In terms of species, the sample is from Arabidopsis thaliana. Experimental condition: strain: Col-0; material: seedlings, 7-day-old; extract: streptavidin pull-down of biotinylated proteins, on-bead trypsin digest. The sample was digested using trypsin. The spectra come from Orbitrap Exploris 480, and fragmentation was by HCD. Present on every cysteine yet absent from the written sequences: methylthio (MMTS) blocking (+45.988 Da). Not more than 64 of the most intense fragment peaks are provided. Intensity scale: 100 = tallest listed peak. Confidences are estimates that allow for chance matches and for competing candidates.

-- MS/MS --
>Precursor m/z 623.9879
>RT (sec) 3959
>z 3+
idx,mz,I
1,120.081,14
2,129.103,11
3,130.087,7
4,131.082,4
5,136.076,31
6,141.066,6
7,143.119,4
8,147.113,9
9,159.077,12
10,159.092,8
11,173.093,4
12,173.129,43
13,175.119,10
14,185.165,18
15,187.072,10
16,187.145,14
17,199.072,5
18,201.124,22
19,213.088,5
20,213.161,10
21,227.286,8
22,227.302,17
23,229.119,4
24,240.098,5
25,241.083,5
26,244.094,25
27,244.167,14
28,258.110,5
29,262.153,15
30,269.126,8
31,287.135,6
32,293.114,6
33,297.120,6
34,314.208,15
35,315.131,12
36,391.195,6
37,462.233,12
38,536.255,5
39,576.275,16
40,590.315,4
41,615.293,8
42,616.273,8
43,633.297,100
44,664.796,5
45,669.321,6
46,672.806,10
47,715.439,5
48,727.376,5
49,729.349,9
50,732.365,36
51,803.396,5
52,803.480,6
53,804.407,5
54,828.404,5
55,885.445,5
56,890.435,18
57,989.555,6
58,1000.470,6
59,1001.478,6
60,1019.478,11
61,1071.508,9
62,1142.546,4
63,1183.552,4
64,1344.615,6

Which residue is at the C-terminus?
Lysine, K.

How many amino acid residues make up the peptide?
Number of residues: 18.

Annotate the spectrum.
129.10 is y(1)-H2O, 130.09 is y(1)-NH3, 147.11 is y(1), 173.13 is a(2), 201.12 is b(2), 258.11 is int AAD, 314.21 is b(3), 536.26 is y(10)++, 590.32 is y(5), 615.29 is y(12)++, 672.81 is y(13)++, 727.38 is y(6), 729.35 is y(14)++, 885.45 is y(8), 1000.47 is y(9), 1001.48 is y(9) isotope, 1071.51 is y(10), 1142.55 is y(11), 1344.62 is y(13)

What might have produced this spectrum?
{"SILVIDSAADASHSQIDK": "near certain"}

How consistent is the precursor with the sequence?
-3.3 ppm, based on a calculated m/z of 623.9899.